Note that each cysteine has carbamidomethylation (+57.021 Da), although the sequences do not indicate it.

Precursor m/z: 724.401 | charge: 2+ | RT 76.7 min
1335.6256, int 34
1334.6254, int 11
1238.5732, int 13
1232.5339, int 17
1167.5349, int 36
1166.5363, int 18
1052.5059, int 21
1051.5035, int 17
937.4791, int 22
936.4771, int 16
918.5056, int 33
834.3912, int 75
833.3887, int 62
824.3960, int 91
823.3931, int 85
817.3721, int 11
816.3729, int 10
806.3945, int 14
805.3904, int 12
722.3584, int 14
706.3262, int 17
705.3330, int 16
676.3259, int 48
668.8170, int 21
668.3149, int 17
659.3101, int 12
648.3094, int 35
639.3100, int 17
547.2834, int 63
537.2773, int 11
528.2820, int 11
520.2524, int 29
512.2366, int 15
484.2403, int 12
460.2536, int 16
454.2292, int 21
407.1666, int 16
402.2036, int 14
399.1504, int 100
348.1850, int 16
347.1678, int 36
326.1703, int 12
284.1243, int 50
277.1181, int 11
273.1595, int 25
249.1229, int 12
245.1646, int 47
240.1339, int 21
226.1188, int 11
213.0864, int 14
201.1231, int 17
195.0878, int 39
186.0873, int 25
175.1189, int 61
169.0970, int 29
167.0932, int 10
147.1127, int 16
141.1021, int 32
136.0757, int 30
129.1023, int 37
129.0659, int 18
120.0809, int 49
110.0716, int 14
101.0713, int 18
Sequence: [Delta:H(2)C(2)]-FVEKPQVFVSNK (30%)
Fragment ions: [(147.1127, "y1"), (348.1850, "y3"), (918.5056, "y8"), (273.1595, "b2"), (402.2036, "b3"), (129.1023, "y1-H2O"), (245.1646, "a2"), (101.0713, "immonium Q"), (120.0809, "immonium F")]

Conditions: In terms of species, the sample is from Mus musculus. Jejunum enterocyte lysates (Triton X-100/NP40); lactose-agarose pull-down with on-bead trypsin/LysC digestion, or Gal3-His Ni-NTA pull-down, SDS-PAGE band, in-gel digestion, StageTip desalting; nanoLC-MS/MS on Q Exactive HF-X or Orbitrap Fusion. Sample conditions: strain: C57BL/6; material: jejunum enterocytes. Enzymatic digestion was performed using trypsin. Fragmented using HCD.